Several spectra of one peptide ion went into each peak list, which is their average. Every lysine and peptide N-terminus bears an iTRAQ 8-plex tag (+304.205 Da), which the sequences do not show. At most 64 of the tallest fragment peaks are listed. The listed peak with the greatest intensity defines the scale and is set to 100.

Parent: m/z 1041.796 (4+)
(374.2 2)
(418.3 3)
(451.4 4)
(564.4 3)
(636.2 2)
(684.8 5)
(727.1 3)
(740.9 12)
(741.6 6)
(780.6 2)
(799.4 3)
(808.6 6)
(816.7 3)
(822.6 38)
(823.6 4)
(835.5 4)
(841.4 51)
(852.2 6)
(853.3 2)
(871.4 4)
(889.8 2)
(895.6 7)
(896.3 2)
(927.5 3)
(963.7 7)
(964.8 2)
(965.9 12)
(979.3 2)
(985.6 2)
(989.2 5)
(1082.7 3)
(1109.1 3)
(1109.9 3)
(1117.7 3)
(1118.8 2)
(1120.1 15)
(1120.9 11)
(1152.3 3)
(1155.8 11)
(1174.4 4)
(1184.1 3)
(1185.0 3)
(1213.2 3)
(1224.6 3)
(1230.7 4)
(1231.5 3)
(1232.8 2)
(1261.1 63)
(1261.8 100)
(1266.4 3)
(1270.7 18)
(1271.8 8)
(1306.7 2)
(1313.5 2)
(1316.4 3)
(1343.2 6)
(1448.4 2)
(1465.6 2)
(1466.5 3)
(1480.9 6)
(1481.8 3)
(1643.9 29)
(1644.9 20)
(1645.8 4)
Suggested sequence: IGGGPLGEGLDPLYPGGAFDPLNLAEDPEAFSELK 90%
Molecular formula: C176[13C]14H291N43[15N]2O59; Monoisotopic mass: 4163.1564 Da; Explained intensity: 47%; Cleavages seen: 14 of 34; Order not shown by the fragments: G2-L6, G7-E8, G9-D11, P12-L13, P15-G16, G17-A18, F19-D20, P21-D27, P28-A30, S32-E33
Assigned peaks: 418.3 is b(1); 451.4 is y(1); 564.4 is y(2); 740.9 is b(13) 2+; 780.6 is y(4); 799.4 is b(6); 822.6 is b(14) 2+; 927.5 is y(5); 963.7 is b(18) 2+; 985.6 is b(8); 989.2 is y(15) 2+; 1120.1 is y(17) 2+; 1155.8 is y(18) 2+ or b(10); 1184.1 is y(19) 2+; 1224.6 is y(8); 1261.1 is y(21) 2+; 1270.7 is b(11); 1271.8 is b(11) M+1; 1480.9 is b(13); 1481.8 is b(13) M+1; 1643.9 is b(14); 1644.9 is b(14) M+1

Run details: The specimen is from Arabidopsis thaliana. Fragmentation was done with CID. Expect fragment mass errors of up to 0.5 m/z.